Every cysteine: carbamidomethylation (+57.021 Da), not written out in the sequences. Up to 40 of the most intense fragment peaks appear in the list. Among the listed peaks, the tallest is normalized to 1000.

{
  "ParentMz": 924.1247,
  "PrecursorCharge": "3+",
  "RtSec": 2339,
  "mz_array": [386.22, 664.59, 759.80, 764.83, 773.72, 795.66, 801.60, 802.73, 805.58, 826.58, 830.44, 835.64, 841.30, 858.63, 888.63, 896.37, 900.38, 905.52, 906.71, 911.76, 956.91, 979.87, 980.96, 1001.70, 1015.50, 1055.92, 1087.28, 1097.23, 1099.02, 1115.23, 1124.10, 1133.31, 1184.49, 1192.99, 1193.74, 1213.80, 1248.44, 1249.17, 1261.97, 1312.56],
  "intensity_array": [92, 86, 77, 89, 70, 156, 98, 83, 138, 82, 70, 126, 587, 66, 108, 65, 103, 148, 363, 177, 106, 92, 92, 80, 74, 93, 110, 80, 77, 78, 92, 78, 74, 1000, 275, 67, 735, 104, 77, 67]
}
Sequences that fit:
1. TFHPDMEIKVEDN[+0.9840]VLTVARPSDQK (leaning)
Measured neutral mass: 2769.352 Da
Fragment assignments: 386.22 [b_3]; 664.59 [b_11(2+)]; 801.60 [y_7]; 830.44 [a_7]; 841.30 [y_22(3+) or b_7-17]; 900.38 [y_8 or y_16(2+)]; 956.91 [y_17(2+)]; 1001.70 [y_9]; 1087.28 [y_19(2+)]; 1099.02 [b_19(2+)]; 1192.99 [y_21(2+)]; 1213.80 [y_11]; 1248.44 [b_22(2+)]; 1261.97 [y_22(2+)]; 1312.56 [b_23(2+)]

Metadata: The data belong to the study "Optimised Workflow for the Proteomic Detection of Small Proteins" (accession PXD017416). Source species: Bacillus subtilis subsp. subtilis str. 168. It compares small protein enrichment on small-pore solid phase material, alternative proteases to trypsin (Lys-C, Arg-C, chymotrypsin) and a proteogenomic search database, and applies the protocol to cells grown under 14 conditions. Conditions of this sample: strain: 168 trp+; material: cells (intracellular proteins); extract: Arg-C digest; method: LTQ Orbitrap Elite, CID. Proteolysis: trypsin. Fragmentation was done with CID. The fragment scans are low resolution (about ±0.5 m/z).